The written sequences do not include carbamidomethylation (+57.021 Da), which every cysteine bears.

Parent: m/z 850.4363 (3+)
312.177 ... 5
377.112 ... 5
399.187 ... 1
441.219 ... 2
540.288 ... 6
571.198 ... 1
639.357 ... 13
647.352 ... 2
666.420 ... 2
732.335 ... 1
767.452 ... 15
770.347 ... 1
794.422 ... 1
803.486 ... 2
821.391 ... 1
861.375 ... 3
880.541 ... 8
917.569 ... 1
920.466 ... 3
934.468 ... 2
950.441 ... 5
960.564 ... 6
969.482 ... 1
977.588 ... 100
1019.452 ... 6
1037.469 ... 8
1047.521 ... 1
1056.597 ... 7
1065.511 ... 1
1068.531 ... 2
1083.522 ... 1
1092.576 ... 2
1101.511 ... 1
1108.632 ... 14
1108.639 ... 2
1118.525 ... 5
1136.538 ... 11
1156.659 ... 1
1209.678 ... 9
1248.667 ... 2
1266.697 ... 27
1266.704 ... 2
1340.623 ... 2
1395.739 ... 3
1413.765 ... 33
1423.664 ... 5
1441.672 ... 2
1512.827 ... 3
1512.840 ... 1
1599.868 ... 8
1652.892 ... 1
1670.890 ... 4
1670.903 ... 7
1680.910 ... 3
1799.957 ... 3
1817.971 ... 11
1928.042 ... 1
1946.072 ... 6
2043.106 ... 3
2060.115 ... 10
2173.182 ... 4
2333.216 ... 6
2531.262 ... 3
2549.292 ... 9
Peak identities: 312.177 = y2, 377.112 = b3, 441.219 = y3, 540.288 = y4, 639.357 = y5, 666.420 = internal-PLKVVE, 732.335 = b6, 767.452 = y6, 880.541 = y7, 950.441 = b8, 960.564 = y8-NH3, 977.588 = y8, 1019.452 = b9-H2O, 1037.469 = b9, 1108.632 = y9, 1118.525 = b10-H2O, 1136.538 = b10, 1209.678 = y10, 1266.697 = y11, 1340.623 = b12, 1413.765 = y12, 1423.664 = b13-H2O, 1441.672 = b13, 1512.840 = y13, 1599.868 = y14, 1652.892 = y15-H2O, 1670.903 = y15, 1799.957 = y16-H2O, 1817.971 = y16, 1928.042 = y17-H2O, 1946.072 = y17, 2060.115 = y18, 2173.182 = y19, 2333.216 = y20, 2549.292 = p
Rank 1: SECINKFASVFGTMPLKVVEHR
Confidence in the match: 99%
Chemical formula: C113H181N31O32S2
Theoretical neutral mass: 2548.2930 Da
Error: -2.3 ppm
Cleavages seen: 19 of 21
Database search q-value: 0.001
Residues whose order the peaks leave open: S1-E2, H21-R22

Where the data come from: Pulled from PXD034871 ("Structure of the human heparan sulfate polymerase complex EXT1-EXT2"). The specimen is from Homo sapiens. Recorded for this sample: strain: FreeStyle 293-F; material: purified recombinant protein complex (EXT1-EXT2); genotype: co-expression of N-terminally truncated EXT1 and EXT2 (His-tagged, secreted); extract: in-gel trypsin digest. The sample was digested using trypsin. The instrument used was Q Exactive.